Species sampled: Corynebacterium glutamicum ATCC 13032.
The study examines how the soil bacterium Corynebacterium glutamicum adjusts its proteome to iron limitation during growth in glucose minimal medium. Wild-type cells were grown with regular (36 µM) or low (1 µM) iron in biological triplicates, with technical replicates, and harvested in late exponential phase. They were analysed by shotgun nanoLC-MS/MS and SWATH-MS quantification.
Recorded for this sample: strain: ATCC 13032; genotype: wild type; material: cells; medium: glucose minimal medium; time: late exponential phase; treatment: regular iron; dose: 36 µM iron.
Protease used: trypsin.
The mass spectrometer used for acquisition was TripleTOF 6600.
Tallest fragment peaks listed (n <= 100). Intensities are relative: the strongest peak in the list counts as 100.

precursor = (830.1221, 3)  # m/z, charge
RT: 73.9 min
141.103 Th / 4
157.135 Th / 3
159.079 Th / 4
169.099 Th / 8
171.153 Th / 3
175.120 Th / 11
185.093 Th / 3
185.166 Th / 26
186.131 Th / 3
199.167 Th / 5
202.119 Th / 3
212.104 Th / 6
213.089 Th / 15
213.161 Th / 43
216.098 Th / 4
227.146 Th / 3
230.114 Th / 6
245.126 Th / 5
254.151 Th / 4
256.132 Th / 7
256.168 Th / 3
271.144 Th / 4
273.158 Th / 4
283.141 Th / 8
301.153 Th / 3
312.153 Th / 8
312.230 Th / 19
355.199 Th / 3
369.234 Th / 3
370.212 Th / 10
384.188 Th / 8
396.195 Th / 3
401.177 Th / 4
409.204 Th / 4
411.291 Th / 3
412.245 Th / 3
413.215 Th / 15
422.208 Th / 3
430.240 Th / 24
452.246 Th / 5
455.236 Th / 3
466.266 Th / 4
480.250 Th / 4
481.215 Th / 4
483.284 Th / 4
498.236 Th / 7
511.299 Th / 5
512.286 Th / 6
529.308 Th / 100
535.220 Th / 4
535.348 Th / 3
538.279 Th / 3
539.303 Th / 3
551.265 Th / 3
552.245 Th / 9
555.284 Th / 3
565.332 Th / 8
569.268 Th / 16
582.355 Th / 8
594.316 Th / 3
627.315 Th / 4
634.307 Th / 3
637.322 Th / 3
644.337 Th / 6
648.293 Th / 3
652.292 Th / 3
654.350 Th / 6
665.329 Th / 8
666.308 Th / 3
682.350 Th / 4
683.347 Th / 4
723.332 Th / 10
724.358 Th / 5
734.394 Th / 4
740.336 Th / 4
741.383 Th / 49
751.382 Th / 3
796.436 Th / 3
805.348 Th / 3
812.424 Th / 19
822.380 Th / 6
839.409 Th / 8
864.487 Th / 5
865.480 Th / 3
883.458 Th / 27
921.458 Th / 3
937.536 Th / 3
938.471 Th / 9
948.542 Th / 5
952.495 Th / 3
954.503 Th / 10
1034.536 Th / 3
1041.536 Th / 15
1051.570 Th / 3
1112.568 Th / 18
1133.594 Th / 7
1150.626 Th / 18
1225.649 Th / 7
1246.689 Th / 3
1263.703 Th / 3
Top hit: VLVVGNPANTNALIASAAAPDVPASR, very high, 99%
Mods: none; Elemental formula: C108H182N32O35; Calculated monoisotopic mass: 2487.3445 Da; Protein's organism: Corynebacterium glutamicum; Precursor neutral mass: 2487.344 Da
Annotation: 175.120 is y1, 430.240 is y4, 529.308 is y5, 644.337 is y6, 741.383 is y7, 812.424 is y8, 883.458 is y9, 954.503 is y10, 1041.536 is y11, 1112.568 is y12, 1225.649 is y13, 213.161 is b2, 312.230 is b3, 411.291 is b4, 582.355 is b6, 864.487 is b9, 1150.626 is b12, 1263.703 is b13, 245.126 is y2-NH3, 413.215 is y4-NH3, 511.299 is y5-H2O, 512.286 is y5-NH3, 627.315 is y6-NH3, 724.358 is y7-NH3, 565.332 is b6-NH3, 1133.594 is b12-NH3, 1246.689 is b13-NH3, 185.166 is a2, 185.093 is internal-PD-CO, 212.104 is internal-NP, 213.089 is internal-PD, 216.098 is internal-NT, 230.114 is internal-ASA, 283.141 is internal-NPA, 301.153 is internal-ASAA, 312.153 is internal-PDV, 355.199 is internal-VPAS, 384.188 is internal-PANT, 401.177 is internal-ANTN, 409.204 is internal-PDVP, 569.268 is internal-PANTNA